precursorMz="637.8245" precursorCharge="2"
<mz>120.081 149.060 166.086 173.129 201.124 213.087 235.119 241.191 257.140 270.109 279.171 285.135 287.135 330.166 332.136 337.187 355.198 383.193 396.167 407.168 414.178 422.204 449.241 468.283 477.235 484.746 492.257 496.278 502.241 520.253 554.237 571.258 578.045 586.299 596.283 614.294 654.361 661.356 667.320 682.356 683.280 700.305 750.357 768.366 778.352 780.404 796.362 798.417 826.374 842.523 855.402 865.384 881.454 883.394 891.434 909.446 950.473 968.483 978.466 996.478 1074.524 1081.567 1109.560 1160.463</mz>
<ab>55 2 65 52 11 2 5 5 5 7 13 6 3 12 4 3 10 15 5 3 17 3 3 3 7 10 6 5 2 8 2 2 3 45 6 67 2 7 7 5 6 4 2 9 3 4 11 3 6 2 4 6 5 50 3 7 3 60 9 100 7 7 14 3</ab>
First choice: SIEFHPDGLIF (high, 99%)
Calculated monoisotopic mass: 1273.6343 Da
Mass error: +0.1 ppm
Share of listed intensity explained: 83%
From protein: Pre-mRNA-processing factor 19 (prp-19, Q10051)
Residues: 343-353
Termini: one end was not made by the enzyme
Residues whose order the peaks leave open: S1-I2, P6-D7
Interpreted peaks: b9 (996.478) | b5 (614.294) | y1 (166.086) | a9 (968.483) | imm F (120.081) | a2 (173.129) | b8 (883.394) | a5 (586.299) | internal-EFH (414.178) | internal-PDGL (383.193) | b10 (1109.560) | y2 (279.171) | b3 (330.166) | b2 (201.124) | b9-H2O (978.466) | a10 (1081.567) | internal-PDG (270.109) | y6 (661.356) | y9 (1074.524) | b4 (477.235) | b8-H2O (865.384) | internal-FH (285.135) | b5-H2O (596.283) | b7 (826.374) | internal-HP (235.119) | internal-PDGLI (496.278) | internal-FH-CO (257.140) | internal-EFH-H2O (396.167) | a8 (855.402) | y7-H2O (780.404) | internal-HPDG (407.168) | a4 (449.241) | y7 (798.417) | internal-PD (213.087)

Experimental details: The origin of the sample is Caenorhabditis elegans. The sample: strain: syp-4::ha(ie29); gfp::cosa-1(meIs8); genotype: HA-tagged SYP-4, GFP-tagged COSA-1; material: meiotic nuclei from germline; time: young adult (48 hours after L1); medium: peptone-enriched nematode growth medium with E. coli OP50; treatment: bait: anti-HA antibody (SYP-4::HA); extract: anti-HA immunoprecipitation, in-gel digestion. The protease here was chymotrypsin.